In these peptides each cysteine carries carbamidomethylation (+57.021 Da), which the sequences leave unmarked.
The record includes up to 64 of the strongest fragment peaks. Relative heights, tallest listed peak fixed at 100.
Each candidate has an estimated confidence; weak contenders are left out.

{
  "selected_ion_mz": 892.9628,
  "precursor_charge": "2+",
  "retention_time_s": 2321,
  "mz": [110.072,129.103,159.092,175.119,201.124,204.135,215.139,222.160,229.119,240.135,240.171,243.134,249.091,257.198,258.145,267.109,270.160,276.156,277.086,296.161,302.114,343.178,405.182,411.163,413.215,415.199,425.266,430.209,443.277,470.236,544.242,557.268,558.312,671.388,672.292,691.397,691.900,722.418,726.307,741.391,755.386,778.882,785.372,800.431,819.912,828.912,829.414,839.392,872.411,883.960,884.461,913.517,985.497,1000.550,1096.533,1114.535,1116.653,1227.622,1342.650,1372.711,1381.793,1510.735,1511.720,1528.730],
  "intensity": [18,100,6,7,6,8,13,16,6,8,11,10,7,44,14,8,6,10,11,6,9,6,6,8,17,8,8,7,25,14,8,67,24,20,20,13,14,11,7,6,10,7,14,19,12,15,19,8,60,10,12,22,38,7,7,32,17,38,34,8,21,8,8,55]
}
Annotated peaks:
y2: 276.16
y3: 413.22
y4: 470.24
y5: 557.27
y6: 672.29
y7: 785.37
y8: 872.41
y9: 985.50
y10: 1114.54
y11: 1227.62
y12: 1342.65
y13: 1528.73
y14^2: 828.91
b2: 257.20
b3: 443.28
b5: 671.39
b6: 800.43
b7: 913.52
b8: 1000.55
b12: 1372.71
b13^2: 755.39
b14^2: 819.91
y1-H2O: 129.10
y2-H2O: 258.15
y10-H2O: 1096.53
b2-NH3: 240.17
b3-H2O: 425.27
precursor-H2O^2: 883.96
internal IS: 201.12
internal LE-CO: 215.14
internal DL: 229.12
internal LE: 243.13
internal HE: 267.11
internal WD: 302.11
internal SGHE: 411.16
internal WDL: 415.20
internal KWD: 430.21
internal WDLE: 544.24
immonium H: 110.07
immonium W: 159.09
y14^2 iso1: 829.41
precursor-H2O^2 iso1: 884.46
Peptide matches:
#1 KKWDLEISLDSGHEK: 99%
Mods: none
Share of listed intensity explained: 79%
Bond coverage: 14 of 14
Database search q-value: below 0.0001
Protein match: High affinity immunoglobulin gamma Fc receptor I (FCGR1A, P12314)
Organism: Homo sapiens

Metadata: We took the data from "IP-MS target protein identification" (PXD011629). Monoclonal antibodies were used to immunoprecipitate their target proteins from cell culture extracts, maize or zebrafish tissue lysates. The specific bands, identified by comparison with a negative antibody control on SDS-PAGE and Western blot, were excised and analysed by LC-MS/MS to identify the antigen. Experimental condition: material: SDS-PAGE gel band of immunoprecipitate; treatment: immunoprecipitation with monoclonal antibody; extract: antibody pull-down, in-gel digest. The digest was prepared with trypsin. The method of fragmentation was HCD.